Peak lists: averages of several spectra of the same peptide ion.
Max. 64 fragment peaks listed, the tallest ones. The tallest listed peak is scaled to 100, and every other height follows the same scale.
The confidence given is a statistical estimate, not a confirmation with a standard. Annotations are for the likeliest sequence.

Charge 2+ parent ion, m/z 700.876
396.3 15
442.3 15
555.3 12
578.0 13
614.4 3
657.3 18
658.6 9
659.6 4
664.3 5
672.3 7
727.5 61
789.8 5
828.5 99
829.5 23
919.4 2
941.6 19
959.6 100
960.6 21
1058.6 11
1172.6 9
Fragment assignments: {"b4": 442.3, "b5-H2O": 555.3, "y10-H2O²⁺": 578.0, "b6-NH3": 657.3, "y6": 727.5, "y7": 828.5, "y7+i": 829.5, "y8-H2O": 941.6, "y8": 959.6, "y8+i": 960.6, "y9": 1058.6, "y10": 1172.6}
ID: EVNVMTPEQILK
Confidence: fairly high
Could also be: none found
Modified residues: none; Elemental formula: C61H105N15O20S; Matched intensity: 88%; Source protein: DNA/RNA-binding protein ALBA2 (ALBA2, Q8IDN4); Location: 160-171; Protein's organism: Plasmodium falciparum

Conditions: The sample material stems from Plasmodium falciparum. The fragments were produced by CID. Fragment masses are of low resolution, good to about 0.5 m/z.